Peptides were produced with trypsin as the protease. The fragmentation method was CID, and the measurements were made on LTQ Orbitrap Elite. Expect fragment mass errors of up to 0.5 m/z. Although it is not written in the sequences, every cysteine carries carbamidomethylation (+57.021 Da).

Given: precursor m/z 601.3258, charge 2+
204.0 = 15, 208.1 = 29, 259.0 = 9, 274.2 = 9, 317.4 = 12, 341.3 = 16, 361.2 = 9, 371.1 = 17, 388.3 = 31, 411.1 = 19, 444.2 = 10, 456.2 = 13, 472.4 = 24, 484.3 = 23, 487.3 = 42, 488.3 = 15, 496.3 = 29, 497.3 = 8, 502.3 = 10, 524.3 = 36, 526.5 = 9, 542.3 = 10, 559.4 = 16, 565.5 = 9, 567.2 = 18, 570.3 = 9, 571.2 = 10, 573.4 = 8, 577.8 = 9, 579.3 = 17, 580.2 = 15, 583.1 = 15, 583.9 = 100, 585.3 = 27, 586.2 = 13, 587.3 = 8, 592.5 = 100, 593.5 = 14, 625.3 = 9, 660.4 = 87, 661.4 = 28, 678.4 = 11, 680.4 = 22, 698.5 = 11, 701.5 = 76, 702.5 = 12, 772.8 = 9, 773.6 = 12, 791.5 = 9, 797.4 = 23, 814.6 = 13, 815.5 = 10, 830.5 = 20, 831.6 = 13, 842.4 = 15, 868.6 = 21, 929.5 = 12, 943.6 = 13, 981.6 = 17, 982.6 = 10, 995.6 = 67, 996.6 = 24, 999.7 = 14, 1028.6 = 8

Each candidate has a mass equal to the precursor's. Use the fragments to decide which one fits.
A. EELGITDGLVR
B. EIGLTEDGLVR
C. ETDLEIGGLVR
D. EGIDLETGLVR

A fits best. A count of matched b and y ions gives 11 for A, 4 for B, 4 for C and 3 for D.

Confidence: very strong, 99%
Peak annotations:
- 259.0: b2
- 274.2: y2
- 411.1: b4-H2O
- 444.2: y4
- 472.4: y9(2+)
- 524.3: b5-H2O
- 542.3: b5
- 559.4: y5
- 592.5: prec-H2O(2+)
- 625.3: b6-H2O
- 660.4: y6
- 661.4: y6+i
- 773.6: y7
- 797.4: b8-H2O
- 830.5: y8
- 831.6: y8+i
- 943.6: y9